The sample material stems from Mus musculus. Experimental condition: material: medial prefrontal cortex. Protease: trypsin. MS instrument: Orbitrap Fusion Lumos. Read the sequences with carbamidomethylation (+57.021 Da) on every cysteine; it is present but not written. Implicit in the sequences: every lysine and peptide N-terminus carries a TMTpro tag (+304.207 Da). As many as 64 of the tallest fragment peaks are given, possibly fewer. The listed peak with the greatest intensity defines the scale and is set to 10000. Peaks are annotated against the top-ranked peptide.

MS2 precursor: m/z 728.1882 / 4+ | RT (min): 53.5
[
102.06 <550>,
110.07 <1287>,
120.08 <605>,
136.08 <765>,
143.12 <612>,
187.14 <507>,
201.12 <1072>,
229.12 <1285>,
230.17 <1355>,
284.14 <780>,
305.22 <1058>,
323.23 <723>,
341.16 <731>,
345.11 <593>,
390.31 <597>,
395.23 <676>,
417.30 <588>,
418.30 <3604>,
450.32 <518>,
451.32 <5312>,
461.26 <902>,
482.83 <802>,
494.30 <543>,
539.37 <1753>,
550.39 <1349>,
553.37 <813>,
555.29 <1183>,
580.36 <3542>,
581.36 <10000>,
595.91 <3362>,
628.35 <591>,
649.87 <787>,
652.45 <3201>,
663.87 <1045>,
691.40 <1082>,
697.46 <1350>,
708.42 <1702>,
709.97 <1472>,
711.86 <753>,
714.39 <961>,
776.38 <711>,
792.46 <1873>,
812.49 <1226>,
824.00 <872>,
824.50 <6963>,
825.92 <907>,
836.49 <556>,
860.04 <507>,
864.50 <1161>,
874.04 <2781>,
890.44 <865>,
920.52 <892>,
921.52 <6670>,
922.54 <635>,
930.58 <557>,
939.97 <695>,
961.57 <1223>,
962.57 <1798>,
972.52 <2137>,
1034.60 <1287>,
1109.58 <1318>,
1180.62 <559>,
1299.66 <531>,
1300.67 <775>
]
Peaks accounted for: imm(E) (102.06), intact tag (305.22), y1 (451.32), b3^2 (482.83), b4^2 (539.37), y2 (580.36), b5^2 (595.91), b6^2 (652.45), y3-NH3 (691.40), y3 (708.42), b10^2 (824.00)
Putative peptide: KVQLLLNGGDVLETLQEK, very likely, 90%
Modified residues: only the fixed ones | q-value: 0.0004 | Protein match: Glutamate--cysteine ligase catalytic subunit (Gclc, P97494) | Residues: 64-81 | Precursor neutral mass: 2908.724 Da | Order not shown by the fragments: K1-Q3, N7-D10, V11-L15
Probably mixed in: LYPWGIVEVENQAHCDFVK [z=4] - y2 (550.39), b2 (581.36), y3 (697.46), y4 (812.49), b4 (864.50), b5 (921.52), y5 (972.52), b6 (1034.60), y6 (1109.58), y7 (1180.62)